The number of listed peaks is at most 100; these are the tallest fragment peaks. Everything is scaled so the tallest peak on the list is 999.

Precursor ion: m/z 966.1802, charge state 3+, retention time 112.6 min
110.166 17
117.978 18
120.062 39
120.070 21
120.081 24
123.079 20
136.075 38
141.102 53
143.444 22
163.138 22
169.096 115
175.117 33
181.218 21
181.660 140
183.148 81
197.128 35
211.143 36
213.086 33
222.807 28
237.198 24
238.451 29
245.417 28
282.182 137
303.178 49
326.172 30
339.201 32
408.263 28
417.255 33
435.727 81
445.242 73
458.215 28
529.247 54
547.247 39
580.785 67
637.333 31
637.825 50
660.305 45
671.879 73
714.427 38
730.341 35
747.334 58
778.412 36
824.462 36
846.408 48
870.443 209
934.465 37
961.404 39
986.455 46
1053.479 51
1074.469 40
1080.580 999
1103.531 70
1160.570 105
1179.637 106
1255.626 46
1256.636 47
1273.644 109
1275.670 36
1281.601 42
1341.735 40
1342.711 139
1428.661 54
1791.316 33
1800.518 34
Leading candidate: AGAM(+15.99)TVAEVSAVGLPAIYVPLPIGNGEQR (good)
Molecular formula: C128H210N34O40S | Theoretical neutral mass: 2895.5164 Da | Error: +0.8 ppm | Matched intensity: 68% | Source protein: UDP-N-acetylglucosamine--N-acetylmuramyl-(pentapeptide) pyrophosphoryl-undecaprenol N-acetylglucosamine transferase (murG, P9WJK9) | Neutral mass: 2895.519 Da
Assignments: imm. Y (136.075), int. PA-CO (141.102), int. PA (169.096), y1 (175.117), int. LP-CO (183.148), int. VP (197.128), int. LP (211.143), int. LPA (282.182), y2 (303.178), int. GLPA (339.201), y8^2 (435.727), int. PAIY (445.242), b6-H2O (529.247), b6 (547.247), y6 (660.305), b8 (747.334), b9 (846.408), y8 (870.443), b11-H2O (986.455), y10 (1080.580), b12 (1103.531), b13 (1160.570), y11 (1179.637), b14-H2O (1255.626), b14-H2O+i (1256.636), b14 (1273.644), y12 (1342.711)

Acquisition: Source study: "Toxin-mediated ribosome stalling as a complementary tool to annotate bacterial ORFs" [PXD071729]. This one is from Mycobacterium tuberculosis H37Rv. For digestion, trypsin was used. The spectra were recorded on Orbitrap Eclipse.